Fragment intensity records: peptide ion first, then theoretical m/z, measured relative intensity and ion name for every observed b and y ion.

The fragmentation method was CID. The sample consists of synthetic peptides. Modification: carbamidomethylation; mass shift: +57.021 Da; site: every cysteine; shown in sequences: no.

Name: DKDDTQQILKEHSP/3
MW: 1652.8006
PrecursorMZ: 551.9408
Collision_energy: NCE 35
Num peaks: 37
180.0817 6 b3++
203.1026 46 y2
235.1057 11 y4++
244.1292 51 b2
288.1190 5 b5++
299.1532 9 y5++
340.1616 13 y3
352.1483 16 b6++
359.1561 43 b3
412.2372 19 y7++
416.1776 53 b7++
472.7196 50 b8++
474.1831 79 b4
476.2665 68 y8++
529.2617 58 b9++
540.2958 500 y9++
575.2308 27 b5
590.8196 107 y10++
593.3091 20 b10++
597.2991 53 y5
648.3331 220 y11++
703.2893 81 b6
705.8466 252 y12++
710.3832 95 y6
726.3599 373 b12++
769.8759 999 b13++
769.8941 999 y13++
823.4672 24 y7
831.3479 74 b7
944.4319 39 b8
951.5258 9 y8
1057.5160 30 b9
1079.5844 1 y9
1180.6321 2 y10
1185.6110 2 b10
1295.6591 2 y11
1314.6536 1 b11

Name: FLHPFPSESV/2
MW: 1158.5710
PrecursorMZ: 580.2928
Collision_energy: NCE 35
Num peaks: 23
205.1183 173 y2
261.1598 15 b2
321.6736 1 b5++
334.1609 18 y3
370.2000 3 b6++
398.2187 178 b3
413.7159 14 b7++
421.1929 17 y4
450.2165 1 y8++
478.2372 88 b8++
495.2714 13 b4
506.7585 2 y9++
518.2457 347 y5
521.7533 999 b9++
642.3398 428 b5
665.3141 11 y6
739.3926 46 b6
762.3668 137 y7
826.4246 92 b7
899.4258 28 y8
955.4672 638 b8
1012.5098 2 y9
1042.4993 207 b9

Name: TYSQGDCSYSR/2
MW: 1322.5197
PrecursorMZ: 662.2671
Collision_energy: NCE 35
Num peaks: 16
262.1510 47 y2
265.1183 223 b2
352.1503 125 b3
394.1556 17 y6++
425.2143 90 y3
480.2089 153 b4
486.6956 55 y8++
512.2463 182 y4
530.2116 999 y9++
611.7433 148 y10++
672.2770 206 y5
787.3040 283 y6
844.3254 955 y7
972.3840 227 y8
1059.4160 722 y9
1062.3833 345 b9

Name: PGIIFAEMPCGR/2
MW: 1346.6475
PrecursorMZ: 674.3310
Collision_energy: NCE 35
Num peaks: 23
232.1404 11 y2
268.1656 353 b3
375.1571 17 y6++
381.2496 202 b4
392.1711 23 y3
484.2099 11 y8++
489.2238 740 y4
528.3181 258 b5
597.2939 21 y10++
599.3552 277 b6
620.2643 442 y5
625.8046 17 y11++
728.3978 224 b7
749.3069 475 y6
820.3440 608 y7
859.4382 381 b8
956.4910 22 b9
967.4124 999 y8
1080.4965 303 y9
1116.5216 21 b10
1173.5431 13 b11
1193.5806 28 y10
1250.6021 26 y11

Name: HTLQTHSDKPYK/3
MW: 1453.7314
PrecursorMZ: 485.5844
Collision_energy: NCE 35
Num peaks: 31
147.1128 36 y1
176.6026 9 b3++
204.1181 2 y3++
239.1139 177 b2
268.1656 10 y4++
291.1557 9 b5++
310.1761 25 y2
352.1979 20 b3
359.6852 207 b6++
369.1951 62 y6++
403.2012 122 b7++
407.2289 169 y3
437.7245 142 y7++
460.7147 267 b8++
524.7621 81 b9++
535.3239 260 y4
552.2776 40 y9++
573.2885 39 b10++
581.3042 117 b5
608.8196 518 y10++
650.3508 441 y5
654.8202 999 b11++
659.3435 870 y11++
718.3631 34 b6
737.3828 404 y6
805.3951 3 b7
874.4418 31 y7
920.4221 39 b8
975.4894 21 y8
1048.5171 40 b9
1103.5480 1 y9

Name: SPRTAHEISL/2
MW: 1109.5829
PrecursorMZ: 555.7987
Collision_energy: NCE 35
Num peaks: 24
185.0921 1 b2
219.1339 50 y2
257.1426 1 b5++
325.6721 97 b6++
332.2180 21 y3
335.1819 1 y6++
341.1932 12 b3
390.1934 816 b7++
442.2408 11 b4
446.7354 999 b8++
461.2606 18 y4
463.7563 10 y8++
490.2514 583 b9++
512.2827 8 y9++
513.2780 46 b5
598.3195 23 y5
650.3369 143 b6
669.3566 4 y6
770.4043 8 y7
779.3795 160 b7
892.4636 65 b8
926.5054 2 y8
979.4955 1 b9
1023.5582 1 y9

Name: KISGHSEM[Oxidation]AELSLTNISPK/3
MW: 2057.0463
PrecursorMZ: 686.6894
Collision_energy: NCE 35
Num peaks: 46
242.1863 71 b2
244.1656 179 y2
262.1530 45 b5++
329.2183 90 b3
330.1898 52 y6++
331.1976 310 y3
370.1903 39 b7++
386.2398 35 b4
430.2478 115 y8++
443.7080 134 b8++
444.2816 92 y4
479.2266 184 b9++
523.2987 156 b5
543.7479 529 b10++
551.3112 45 y10++
558.3246 266 y5
600.2899 999 b11++
610.3307 116 b6
643.8059 599 b12++
659.3723 899 y6
660.3474 298 y12++
700.3480 332 b13++
724.8687 42 y13++
739.3734 107 b7
750.8718 252 b14++
768.3847 22 y14++
772.4564 368 y7
807.8932 133 b15++
836.9142 66 y15++
859.4883 698 y8
864.4352 943 b16++
865.4249 182 y16++
886.4088 122 b8
907.9513 930 b17++
908.9409 673 y17++
956.4777 157 b18++
957.4459 70 b9
965.4830 185 y18++
972.5724 293 y9
1086.4884 54 b10
1101.6150 96 y10
1172.6521 31 y11
1199.5725 65 b11
1286.6045 3 b12
1319.6875 7 y12
1448.7301 2 y13

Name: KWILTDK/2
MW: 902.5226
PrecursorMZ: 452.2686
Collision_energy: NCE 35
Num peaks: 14
147.1128 70 y1
262.1397 46 y2
271.1785 6 b4++
295.1814 1 y5++
315.1815 39 b2
363.1874 98 y3
388.2211 11 y6++
428.2656 52 b3
476.2715 169 y4
541.3497 50 b4
589.3555 545 y5
642.3973 28 b5
757.4243 248 b6
775.4349 999 y6